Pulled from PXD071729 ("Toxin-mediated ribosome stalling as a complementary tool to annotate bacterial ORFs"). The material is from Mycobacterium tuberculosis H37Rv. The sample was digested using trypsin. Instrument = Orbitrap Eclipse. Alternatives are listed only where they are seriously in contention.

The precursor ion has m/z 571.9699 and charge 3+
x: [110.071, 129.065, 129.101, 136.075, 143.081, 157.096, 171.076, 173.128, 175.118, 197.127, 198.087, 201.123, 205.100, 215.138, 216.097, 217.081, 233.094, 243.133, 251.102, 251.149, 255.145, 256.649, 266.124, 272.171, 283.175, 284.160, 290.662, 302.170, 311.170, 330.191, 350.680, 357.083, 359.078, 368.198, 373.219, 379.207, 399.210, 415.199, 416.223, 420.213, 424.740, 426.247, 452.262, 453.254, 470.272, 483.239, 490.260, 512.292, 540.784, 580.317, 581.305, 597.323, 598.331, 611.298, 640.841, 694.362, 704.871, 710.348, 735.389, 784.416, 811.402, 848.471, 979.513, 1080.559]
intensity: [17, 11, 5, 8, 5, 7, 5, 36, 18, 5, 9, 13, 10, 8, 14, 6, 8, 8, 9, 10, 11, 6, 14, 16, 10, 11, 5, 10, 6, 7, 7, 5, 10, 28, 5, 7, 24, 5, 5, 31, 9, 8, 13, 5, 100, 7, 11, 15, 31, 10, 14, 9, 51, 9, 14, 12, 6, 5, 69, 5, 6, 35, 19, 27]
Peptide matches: no confident match
Precursor neutral mass: 1712.888 Da